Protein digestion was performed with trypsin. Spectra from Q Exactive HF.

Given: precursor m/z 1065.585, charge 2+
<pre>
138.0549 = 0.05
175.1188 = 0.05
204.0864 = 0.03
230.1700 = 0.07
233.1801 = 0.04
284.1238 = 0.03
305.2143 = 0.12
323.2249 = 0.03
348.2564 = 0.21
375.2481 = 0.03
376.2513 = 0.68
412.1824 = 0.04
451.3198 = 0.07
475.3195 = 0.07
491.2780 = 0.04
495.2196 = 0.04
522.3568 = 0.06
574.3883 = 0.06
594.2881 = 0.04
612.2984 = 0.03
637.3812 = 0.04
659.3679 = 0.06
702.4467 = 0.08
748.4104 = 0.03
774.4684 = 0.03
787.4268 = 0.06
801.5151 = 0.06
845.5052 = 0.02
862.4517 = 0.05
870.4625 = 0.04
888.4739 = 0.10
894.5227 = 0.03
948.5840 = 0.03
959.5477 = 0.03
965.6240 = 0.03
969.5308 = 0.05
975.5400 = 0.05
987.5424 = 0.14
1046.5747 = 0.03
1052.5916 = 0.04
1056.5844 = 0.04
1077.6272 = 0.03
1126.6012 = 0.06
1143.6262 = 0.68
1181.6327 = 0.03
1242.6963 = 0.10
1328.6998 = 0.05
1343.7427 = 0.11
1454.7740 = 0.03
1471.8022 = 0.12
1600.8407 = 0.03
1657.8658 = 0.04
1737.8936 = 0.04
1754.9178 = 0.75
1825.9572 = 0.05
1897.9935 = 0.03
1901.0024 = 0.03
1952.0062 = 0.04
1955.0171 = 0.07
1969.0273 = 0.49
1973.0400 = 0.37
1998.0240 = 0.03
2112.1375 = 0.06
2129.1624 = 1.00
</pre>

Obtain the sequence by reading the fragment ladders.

For the precursor at m/z 1065.585 in charge state 2+, the neutral mass is 2129.155 Da.

y series read C-terminus first; origin at water plus a proton (19.018):
y1 175.1188: +156.1010 = R
y? 748.4104: +573.2916 = a gap, left open
y? 862.4517: +114.0413 = N
y? 975.5400: +113.0883 = L/I
y? 1046.5747: +71.0347 = A
y? 1143.6262: +97.0515 = P
y? 1242.6963: +99.0701 = V
y? 1343.7427: +101.0464 = T
y? 1471.8022: +128.0595 = Q
y? 1600.8407: +129.0385 = E
y? 1657.8658: +57.0251 = G
y? 1754.9178: +97.0520 = P
Whole peptide (MH+) minus the last y ion: 375.24 = A with the terminal +304.21

b fragments, read from the N-terminus, starting with one proton (1.007):
b1 376.2513: +375.2440 = A with the terminal +304.21
b? 659.3679: +283.1166 = possibly P + W
b? 787.4268: +128.0589 = Q
b? 888.4739: +101.0471 = T
b? 987.5424: +99.0685 = V

Result: (tmtpro)-APGEQTVPALN<573.2916>R, incomplete where a mass is shown. Read L as L or I.

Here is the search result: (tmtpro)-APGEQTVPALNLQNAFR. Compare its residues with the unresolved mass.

573.2916 = LQNAF (calculated 573.291)
The whole peptide comes to 2129.155 Da, against 2129.155 measured.

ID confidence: 99%
Fragment ions:
  1754.92 y_16+
  376.25 b_1+
  1143.63 y_10+
  348.26 a_1+
  987.54 b_7+
  305.21 intact tag
  1471.80 y_13+
  1343.74 y_12+
  888.47 b_6+
  1242.70 y_11+
  1126.60 y_10-NH3+
  659.37 b_4+
  787.43 b_5+
  862.45 y_7+
  175.12 y_1+
  975.54 y_8+
  969.53 b_7-H2O+
  1737.89 y_16-NH3+
  1056.58 p-H2O++
  1657.87 y_15+
  412.18 PGEQ internal
  870.46 b_6-H2O+
  1046.57 y_9+
  959.55 a_7+
  748.41 y_6+
  612.30 PGEQTV internal
  1600.84 y_14+
  1454.77 y_13-NH3+
  284.12 PGE internal
Probably co-isolated: (tmtpro)-AVVQVFEGTSGIDAK(tmtpro), charge 2, m/z 1065.11; its peaks: y_1+ 451.32, b_2+ 475.32, y_2+ 522.36, b_3+ 574.39, y_3+ 637.38, b_4+ 702.45, b_5+ 801.52, y_6+ 894.52, b_6+ 948.58, y_8+ 1052.59, b_7+ 1077.63, y_9+ 1181.63, y_10+ 1328.70